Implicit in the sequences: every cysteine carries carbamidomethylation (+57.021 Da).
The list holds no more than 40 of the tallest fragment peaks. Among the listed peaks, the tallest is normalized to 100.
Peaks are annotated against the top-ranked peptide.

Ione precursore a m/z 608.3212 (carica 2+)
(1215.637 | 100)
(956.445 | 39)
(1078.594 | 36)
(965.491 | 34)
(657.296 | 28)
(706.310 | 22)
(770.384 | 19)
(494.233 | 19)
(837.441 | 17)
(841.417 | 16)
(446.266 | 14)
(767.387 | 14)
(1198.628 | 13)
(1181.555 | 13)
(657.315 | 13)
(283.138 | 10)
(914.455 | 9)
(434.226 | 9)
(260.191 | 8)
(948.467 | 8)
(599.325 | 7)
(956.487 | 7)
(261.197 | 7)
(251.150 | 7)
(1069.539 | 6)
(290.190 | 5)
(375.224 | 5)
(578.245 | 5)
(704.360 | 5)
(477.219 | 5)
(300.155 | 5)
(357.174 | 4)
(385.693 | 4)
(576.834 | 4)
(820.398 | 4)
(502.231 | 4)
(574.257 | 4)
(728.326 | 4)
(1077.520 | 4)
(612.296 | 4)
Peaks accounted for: 251.150 [b2]; 300.155 [internal-LAD]; 375.224 [y3]; 385.693 [b6++]; 446.266 [y4]; 494.233 [b4]; 599.325 [parent-H2O++]; 657.296 [b5]; 770.384 [b6]; 820.398 [y7-NH3]; 837.441 [y7]; 841.417 [b7]; 948.467 [y8-NH3]; 956.445 [b8]; 965.491 [y8]; 1069.539 [b9]; 1078.594 [y9]; 1215.637 [parent]
Rank 1: HLQDYLADLK - very high, 99%
Modified residues: none
Calculated monoisotopic mass: 1214.6295 Da
Mass error: -1.4 ppm
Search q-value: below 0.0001
From protein: Dynamin-binding protein (Dnmbp, Q6TXD4)
Location: 901-910
Measured neutral mass: 1214.628 Da
Stretches of unproven order: none

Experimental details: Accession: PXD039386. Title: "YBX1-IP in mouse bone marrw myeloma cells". This one is from Mus musculus. Recorded for this sample: material: bone marrow myeloma cells; treatment: immunoprecipitation with anti-YBX1 antibody; extract: YBX1 immunoprecipitate, in-gel trypsin digest. Proteins were cut into peptides with trypsin. Instrument and fragmentation method: Q Exactive HF, CID.